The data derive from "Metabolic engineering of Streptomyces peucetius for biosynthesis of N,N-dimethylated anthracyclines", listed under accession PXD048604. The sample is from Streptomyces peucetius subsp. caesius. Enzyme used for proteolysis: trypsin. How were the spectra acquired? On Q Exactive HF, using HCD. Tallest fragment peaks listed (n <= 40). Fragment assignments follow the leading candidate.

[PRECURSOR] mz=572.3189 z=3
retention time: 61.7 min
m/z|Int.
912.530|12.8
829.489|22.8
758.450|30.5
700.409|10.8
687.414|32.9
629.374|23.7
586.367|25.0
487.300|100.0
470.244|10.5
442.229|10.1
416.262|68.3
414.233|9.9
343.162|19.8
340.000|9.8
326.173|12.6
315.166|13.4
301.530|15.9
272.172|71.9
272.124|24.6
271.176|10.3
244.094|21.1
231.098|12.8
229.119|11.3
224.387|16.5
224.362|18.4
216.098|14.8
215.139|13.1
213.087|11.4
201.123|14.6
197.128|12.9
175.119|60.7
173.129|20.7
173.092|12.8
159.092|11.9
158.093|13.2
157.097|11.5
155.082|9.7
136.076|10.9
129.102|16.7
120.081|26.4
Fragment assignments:
129.102	a2
155.082	TA-H2O internal
157.097	b2
158.093	y1-NH3
173.092	TA internal
173.129	VT-CO internal
175.119	y1
197.128	LT-H2O internal
201.123	VT internal
213.087	TE-H2O internal
215.139	LT internal
231.098	TE internal
244.094	GDA internal
271.176	y2-NH3
272.124	b3
315.166	a4
343.162	b4
414.233	a5
416.262	y4
442.229	b5
487.300	y5
586.367	y6
687.414	y7
758.450	y8
829.489	y9
912.530	y10-H2O
Top hit: VGDAVTELTAATVAGALR [99%]
PTMs: none
Mass error: +5.1 ppm
Backbone bonds with an ion: 11 of 17
Precursor neutral mass: 1713.935 Da
Order not shown by the fragments: V1-G2, T6-T9, G15-L17